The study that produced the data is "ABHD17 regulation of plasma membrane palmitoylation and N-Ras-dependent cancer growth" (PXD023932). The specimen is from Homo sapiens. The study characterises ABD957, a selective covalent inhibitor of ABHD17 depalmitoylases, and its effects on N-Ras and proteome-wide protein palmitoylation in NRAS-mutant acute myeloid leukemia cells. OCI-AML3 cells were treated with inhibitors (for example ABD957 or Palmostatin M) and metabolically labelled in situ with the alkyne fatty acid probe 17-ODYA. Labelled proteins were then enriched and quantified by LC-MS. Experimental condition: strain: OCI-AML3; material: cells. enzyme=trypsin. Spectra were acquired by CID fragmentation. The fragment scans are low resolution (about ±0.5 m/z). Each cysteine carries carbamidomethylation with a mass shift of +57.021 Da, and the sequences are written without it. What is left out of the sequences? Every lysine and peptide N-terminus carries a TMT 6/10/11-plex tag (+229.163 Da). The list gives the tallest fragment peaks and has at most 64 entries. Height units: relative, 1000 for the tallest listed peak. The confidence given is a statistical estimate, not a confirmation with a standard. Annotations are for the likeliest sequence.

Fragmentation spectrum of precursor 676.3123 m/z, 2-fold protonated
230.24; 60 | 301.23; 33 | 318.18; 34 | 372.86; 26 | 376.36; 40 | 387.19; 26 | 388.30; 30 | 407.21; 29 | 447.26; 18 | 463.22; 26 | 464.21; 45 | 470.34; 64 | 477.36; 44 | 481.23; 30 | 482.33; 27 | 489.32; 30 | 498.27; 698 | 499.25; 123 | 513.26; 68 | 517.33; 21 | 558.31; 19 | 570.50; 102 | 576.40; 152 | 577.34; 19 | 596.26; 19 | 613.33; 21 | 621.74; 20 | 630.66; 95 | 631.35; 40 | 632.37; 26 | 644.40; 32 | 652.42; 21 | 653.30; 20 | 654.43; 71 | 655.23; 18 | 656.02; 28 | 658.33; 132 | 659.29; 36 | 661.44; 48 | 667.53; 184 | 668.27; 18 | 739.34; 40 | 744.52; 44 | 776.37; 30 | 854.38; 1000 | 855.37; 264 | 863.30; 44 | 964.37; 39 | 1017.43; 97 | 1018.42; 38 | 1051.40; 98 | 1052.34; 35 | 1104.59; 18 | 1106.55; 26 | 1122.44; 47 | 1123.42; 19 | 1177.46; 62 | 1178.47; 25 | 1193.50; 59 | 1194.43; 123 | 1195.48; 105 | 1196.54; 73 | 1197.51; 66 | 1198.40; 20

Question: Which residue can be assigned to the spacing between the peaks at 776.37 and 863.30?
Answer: It works out to 86.93, which fits serine (S) (residue mass 87.03).

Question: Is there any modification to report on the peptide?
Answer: None.

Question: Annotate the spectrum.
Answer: 301.23 b1; 318.18 y2-17; 388.30 b2; 481.23 y3-17; 489.32 b3; 498.27 y3; 499.25 y3 iso1; 558.31 b4-18; 576.40 b4; 577.34 b4 iso1; 613.33 y4; 667.53 precursor-18^2; 739.34 b5; 776.37 y5; 854.38 b6; 855.37 b6 iso1; 863.30 y6; 964.37 y7; 1017.43 b7; 1018.42 b7 iso1; 1051.40 y8; 1052.34 y8 iso1; 1177.46 b8; 1178.47 b8 iso1

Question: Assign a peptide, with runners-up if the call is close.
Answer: ASTSYDYCR 0.99

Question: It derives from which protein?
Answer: Bone marrow stromal antigen 2 (BST2, Q10589), residues 2 to 10.